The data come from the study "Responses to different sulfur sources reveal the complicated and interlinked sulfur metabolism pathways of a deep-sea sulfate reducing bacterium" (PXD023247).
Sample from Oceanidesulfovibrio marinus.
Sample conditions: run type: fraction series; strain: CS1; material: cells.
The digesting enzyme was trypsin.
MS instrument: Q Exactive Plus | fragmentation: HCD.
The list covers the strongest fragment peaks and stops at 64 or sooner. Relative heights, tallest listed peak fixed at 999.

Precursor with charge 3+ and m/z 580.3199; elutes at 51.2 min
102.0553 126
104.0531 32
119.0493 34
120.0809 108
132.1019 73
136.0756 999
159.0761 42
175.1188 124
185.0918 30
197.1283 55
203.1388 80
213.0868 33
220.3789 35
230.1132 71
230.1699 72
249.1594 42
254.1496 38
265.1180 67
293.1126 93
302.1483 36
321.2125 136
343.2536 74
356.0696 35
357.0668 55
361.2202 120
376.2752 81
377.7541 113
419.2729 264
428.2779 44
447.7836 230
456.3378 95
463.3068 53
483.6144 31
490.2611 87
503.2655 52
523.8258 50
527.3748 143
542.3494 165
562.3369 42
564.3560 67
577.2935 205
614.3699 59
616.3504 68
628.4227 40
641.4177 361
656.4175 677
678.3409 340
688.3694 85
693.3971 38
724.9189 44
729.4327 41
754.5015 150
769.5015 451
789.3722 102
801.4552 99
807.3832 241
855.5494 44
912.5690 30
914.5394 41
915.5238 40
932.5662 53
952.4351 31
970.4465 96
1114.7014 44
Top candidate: [+229.1629]-ILAELYETSESVR - very strong, 99%
Modified residues: a TMT 6/10/11-plex tag on the N-terminus | Formula: C74[13C]4H128N17[15N]O26 | Theoretical neutral mass: 1737.9352 Da | Error: +1.6 ppm | Matched intensity: 56% | Cleavages seen: 11 of 12 | Residues whose order the peaks leave open: S11-V12
Peak identities: immonium E at 102.0553 | immonium Y at 136.0756 | y1 at 175.1188 | whole tag at 230.1699 | int(YE-CO) at 265.1180 | int(YE) at 293.1126 | b1 at 343.2536 | y3 at 361.2202 | b2 at 456.3378 | y4 at 490.2611 | b3 at 527.3748 | y5 at 577.2935 | a4 at 628.4227 | b4 at 656.4175 | y6 at 678.3409 | b5 at 769.5015 | y7-H2O at 789.3722 | y7 at 807.3832 | b6 at 932.5662 | y8-H2O at 952.4351 | y8 at 970.4465